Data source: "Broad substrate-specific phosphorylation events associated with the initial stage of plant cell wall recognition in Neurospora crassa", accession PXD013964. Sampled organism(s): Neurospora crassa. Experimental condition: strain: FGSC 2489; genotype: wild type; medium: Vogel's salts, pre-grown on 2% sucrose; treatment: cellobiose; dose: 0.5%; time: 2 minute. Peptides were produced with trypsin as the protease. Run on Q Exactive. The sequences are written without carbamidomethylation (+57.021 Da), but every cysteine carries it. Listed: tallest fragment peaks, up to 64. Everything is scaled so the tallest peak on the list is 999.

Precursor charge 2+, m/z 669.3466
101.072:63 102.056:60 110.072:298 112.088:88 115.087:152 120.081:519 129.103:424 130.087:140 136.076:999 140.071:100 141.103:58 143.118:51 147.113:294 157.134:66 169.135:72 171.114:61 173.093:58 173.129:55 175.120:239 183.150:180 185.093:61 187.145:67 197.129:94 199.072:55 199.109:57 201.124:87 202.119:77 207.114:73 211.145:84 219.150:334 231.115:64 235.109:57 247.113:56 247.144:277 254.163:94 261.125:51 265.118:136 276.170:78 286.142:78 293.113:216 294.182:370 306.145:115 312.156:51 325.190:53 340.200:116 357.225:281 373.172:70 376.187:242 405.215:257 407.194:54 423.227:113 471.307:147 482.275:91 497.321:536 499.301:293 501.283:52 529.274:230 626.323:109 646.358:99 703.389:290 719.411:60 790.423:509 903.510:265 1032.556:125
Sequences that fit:
1. AAYELSGFPVQR	99%
Mods: none | Chemical formula: C61H92N16O18 | Matched intensity: 40% | Protein's organism: Neurospora crassa | Observed mass: 1336.679 Da
Peak identities:
175.120	y1
499.301	y4
646.358	y5
703.389	y6
790.423	y7
903.510	y8
1032.556	y9
306.145	b3
482.275	y4-NH3
115.087	a2
325.190	internal PVQ
405.215	internal LSGF
101.072	imm(Q)
102.056	imm(E)
112.088	imm(R-NH3)
120.081	imm(F)
136.076	imm(Y)